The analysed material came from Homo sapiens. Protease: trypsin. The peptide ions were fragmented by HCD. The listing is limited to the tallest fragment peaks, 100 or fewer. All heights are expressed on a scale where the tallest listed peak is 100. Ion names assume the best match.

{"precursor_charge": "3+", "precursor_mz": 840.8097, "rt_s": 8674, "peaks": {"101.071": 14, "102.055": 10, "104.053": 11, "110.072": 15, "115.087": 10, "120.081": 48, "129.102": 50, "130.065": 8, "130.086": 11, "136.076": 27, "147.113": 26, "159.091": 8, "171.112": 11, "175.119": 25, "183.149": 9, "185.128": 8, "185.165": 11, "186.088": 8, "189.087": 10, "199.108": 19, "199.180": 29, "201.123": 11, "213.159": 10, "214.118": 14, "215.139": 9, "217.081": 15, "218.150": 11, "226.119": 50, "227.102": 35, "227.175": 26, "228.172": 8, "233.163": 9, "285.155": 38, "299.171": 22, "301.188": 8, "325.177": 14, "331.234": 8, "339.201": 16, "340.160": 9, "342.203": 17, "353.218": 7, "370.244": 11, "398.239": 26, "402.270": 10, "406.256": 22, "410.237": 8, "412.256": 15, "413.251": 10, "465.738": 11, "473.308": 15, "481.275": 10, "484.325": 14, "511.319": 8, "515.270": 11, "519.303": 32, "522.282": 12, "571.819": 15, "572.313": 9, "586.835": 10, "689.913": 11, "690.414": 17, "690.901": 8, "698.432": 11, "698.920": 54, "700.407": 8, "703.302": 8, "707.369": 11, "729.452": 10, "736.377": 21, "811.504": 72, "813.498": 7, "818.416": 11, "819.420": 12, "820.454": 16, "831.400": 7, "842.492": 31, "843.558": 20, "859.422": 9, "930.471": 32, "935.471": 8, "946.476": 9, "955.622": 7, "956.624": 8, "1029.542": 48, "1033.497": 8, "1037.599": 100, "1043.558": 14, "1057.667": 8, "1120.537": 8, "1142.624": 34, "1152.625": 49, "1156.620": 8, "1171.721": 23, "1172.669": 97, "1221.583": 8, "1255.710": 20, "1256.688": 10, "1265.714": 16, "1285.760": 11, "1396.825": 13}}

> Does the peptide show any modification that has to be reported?
Modifications to report: none.

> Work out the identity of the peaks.
147.113 [y1 +K] | 218.150 [y2 +A] | 331.234 [y3 +L] | 402.270 [y4 +A] | 473.308 [y5 +A] | 811.504 [y8 +PQI] | 406.256 [y8^2] | 1037.599 [y10 +PE] | 519.303 [y10^2] | 1152.625 [y11 +D] | 1265.714 [y12 +I] | 228.172 [b2 +VK] | 413.251 [b4 +GQ] | 930.471 [b9] | 465.738 [b9^2] | 1029.542 [b10 +V] | 515.270 [b10^2] | 1142.624 [b11 +L] | 571.819 [b11^2] | 1255.710 [b12 +L] | 129.102 [y1-H2O] | 130.086 [y1-NH3] | 201.123 [y2-NH3] | 285.155 [int. GQV] | 339.201 [int. PQI] | 342.203 [int. LID] | 410.237 [int. PQIA] | 481.275 [int. PQIAA] | 101.071 [imm Q] | 102.055 [imm E] | 104.053 [imm M]

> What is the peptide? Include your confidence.
VKGQVSEMAVLLIDPEPQIAALAK [99%]

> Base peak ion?
mz=1037.599; ion=y10; description=the last 10 residues (PEPQIAALAK), charge 1+

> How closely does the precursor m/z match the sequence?
Computed m/z 840.8084, giving +1.6 ppm error.

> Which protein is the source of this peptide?
Condensin complex subunit 1 (NCAPD2, Q15021), residues 1127 to 1150.

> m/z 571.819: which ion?
That's b11^2 at m/z 571.819, in other words the first 11 residues (VKGQVSEMAVL), charge 2+.